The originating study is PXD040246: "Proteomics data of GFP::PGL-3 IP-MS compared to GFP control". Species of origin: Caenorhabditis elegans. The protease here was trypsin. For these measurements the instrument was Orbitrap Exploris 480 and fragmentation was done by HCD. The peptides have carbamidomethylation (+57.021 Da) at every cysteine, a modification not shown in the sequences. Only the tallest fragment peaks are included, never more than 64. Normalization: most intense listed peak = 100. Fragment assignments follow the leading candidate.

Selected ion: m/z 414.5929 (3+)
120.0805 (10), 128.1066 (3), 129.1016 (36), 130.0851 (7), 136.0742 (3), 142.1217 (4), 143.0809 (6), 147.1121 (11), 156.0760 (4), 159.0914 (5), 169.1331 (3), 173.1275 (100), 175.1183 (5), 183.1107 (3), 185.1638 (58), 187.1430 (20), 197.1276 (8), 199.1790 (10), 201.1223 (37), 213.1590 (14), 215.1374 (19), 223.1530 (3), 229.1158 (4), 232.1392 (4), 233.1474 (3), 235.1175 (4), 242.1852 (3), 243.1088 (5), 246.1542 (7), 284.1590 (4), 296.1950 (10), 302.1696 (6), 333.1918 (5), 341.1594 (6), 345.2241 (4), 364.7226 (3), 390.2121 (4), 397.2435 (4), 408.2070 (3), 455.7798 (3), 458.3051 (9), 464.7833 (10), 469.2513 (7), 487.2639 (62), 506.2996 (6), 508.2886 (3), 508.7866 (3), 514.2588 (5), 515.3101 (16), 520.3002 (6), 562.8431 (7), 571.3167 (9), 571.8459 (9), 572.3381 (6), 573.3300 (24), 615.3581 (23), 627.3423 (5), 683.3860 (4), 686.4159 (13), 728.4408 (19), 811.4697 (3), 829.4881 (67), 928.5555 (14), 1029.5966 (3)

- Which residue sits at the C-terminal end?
  K = lysine.

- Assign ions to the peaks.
  147.11 y1; 333.19 y2; 390.21 y3; 487.26 y4; 615.36 y5; 728.44 y6; 364.72 y6(2+); 829.49 y7; 928.56 y8; 464.78 y8(2+); 1029.60 y9; 515.31 y9(2+); 571.85 y10(2+); 213.16 b2; 129.10 y1-H2O; 130.09 y1-NH3; 469.25 y4-H2O; 455.78 y8-H2O(2+); 506.30 y9-H2O(2+); 562.84 y10-H2O(2+); 296.20 b3-H2O; 185.16 a2; 173.13 int(TV-CO); 183.11 int(TV-H2O); 187.14 int(LT-CO); 197.13 int(LT-H2O); 201.12 int(TV); 215.14 int(LT); 242.19 int(IK); 284.16 int(TVT-H2O); 302.17 int(TVT); 341.16 int(PGW); 159.09 Imm-W

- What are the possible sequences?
  VLTVTIKPGWK (0.99)

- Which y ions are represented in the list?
  y1, y2, y3, y4, y5, y6, y7, y8, y9 and y10.